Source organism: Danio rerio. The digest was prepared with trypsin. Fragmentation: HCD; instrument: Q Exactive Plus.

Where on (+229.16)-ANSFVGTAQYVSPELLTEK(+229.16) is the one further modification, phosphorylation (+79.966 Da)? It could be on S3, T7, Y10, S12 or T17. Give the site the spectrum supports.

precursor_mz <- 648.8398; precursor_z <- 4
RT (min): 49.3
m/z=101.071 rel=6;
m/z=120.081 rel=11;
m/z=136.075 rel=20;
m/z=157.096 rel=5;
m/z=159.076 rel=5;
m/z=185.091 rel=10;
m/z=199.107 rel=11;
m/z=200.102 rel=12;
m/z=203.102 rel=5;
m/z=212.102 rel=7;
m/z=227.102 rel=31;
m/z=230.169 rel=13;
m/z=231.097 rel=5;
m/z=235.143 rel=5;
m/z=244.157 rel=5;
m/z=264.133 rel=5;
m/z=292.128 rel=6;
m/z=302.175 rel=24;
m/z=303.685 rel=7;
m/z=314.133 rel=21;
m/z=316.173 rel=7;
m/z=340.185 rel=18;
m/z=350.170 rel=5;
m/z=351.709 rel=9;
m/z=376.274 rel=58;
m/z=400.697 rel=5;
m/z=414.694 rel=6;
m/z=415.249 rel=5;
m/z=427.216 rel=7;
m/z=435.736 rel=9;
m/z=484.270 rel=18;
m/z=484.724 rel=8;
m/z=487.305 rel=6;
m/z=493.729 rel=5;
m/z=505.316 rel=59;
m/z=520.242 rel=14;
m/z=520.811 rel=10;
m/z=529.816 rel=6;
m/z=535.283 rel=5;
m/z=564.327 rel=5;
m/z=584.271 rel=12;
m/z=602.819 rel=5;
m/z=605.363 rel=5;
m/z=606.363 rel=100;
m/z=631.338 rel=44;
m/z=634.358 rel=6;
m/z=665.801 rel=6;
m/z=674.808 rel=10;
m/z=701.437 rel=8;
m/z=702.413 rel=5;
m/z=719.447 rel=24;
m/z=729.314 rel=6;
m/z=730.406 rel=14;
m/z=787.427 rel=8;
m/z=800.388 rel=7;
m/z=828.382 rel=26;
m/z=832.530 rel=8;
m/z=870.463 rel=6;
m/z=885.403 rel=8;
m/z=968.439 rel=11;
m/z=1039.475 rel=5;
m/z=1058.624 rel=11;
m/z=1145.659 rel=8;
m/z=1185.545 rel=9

The peptide is (+229.16)-ANS(+79.97)FVGTAQYVSPELLTEK(+229.16), with the modification on S3. b4 at 729.314, b5 at 828.382 and b6 at 885.403: consistent with S3, not with T7. Modification at S3 explains b5 at 828.382, b6 at 885.403 and b9 at 1185.545; modification at Y10 does not. For b5 at 828.382, b6 at 885.403 and b9 at 1185.545, S3 gives a match and placement on S12 gives none.

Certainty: confident, 99%
Peak annotations:
  606.363 y3
  505.316 y2
  376.274 y1
  631.338 b4-H3PO4
  227.102 PE internal
  828.382 b5
  719.447 y4
  314.133 SPE internal
  136.075 imm(Y)
  340.185 PEL internal
  484.270 b3-H3PO4
  730.406 b5-H3PO4
  230.169 whole tag
  200.102 AQ internal
  968.439 b7-H2O
  1058.624 y7
  120.081 imm(F)
  199.107 PE-CO internal
  520.811 y7-H2O++
  185.091 SP internal
  1185.545 b9
  885.403 b6
  832.530 y5
  701.437 y4-H2O
  787.427 b6-H3PO4
  1145.659 y8
  303.685 y3++
  427.216 SPEL internal
  800.388 a5
  529.816 y7++
  101.071 imm(Q)
  729.314 b4
  487.305 y2-H2O
  292.128 QY internal
  1039.475 b8-H2O
  264.133 QY-CO internal
  415.249 b2
  203.102 TE-CO internal
  564.327 y8-H2O++
  244.157 y2-H2O++
  350.170 YVS internal
  159.076 GT internal
  231.097 TE internal
  157.096 VG internal